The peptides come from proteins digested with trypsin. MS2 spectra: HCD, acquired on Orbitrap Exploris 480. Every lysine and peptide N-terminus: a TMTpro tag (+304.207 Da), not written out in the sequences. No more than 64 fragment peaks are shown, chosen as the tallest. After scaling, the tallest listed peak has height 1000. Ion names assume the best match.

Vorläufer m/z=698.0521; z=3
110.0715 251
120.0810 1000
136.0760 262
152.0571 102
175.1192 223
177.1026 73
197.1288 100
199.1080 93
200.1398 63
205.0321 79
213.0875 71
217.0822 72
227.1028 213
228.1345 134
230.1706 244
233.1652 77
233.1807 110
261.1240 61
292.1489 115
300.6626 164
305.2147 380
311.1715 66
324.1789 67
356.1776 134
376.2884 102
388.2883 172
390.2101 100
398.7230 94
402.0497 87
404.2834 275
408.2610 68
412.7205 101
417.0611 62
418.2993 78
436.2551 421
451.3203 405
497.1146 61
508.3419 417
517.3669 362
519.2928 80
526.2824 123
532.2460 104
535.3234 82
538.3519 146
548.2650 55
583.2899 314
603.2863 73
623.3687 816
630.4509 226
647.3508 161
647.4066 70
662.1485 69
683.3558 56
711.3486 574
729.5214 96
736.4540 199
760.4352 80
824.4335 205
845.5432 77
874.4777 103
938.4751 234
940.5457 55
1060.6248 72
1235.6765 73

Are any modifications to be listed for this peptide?
Yes. The peptide carries the following: oxidation on M2 and deamidation on N11.

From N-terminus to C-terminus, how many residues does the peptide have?
13 amino acid residues.

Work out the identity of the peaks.
y1 = 451.3203, y2 = 508.3419, y3 = 623.3687, y4 = 736.4540, y6 = 940.5457, b1 = 436.2551, b2 = 583.2899, b3 = 711.3486, b4 = 824.4335, b5 = 938.4751, b2-CH4SO = 519.2928, b3-CH4SO = 647.3508, b4-CH4SO = 760.4352, b5-CH4SO = 874.4777, a1 = 408.2610, a3 = 683.3558, IN-CO internal = 200.1398, IN internal = 228.1345, immonium F = 120.0810, intact tag = 305.2147

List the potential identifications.
MM[Oxidation]QINLTGFLN[Deamidated]GK
Reliability: confident

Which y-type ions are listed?
y1, y2, y3, y4 and y6.

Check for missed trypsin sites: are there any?
No missed cleavages.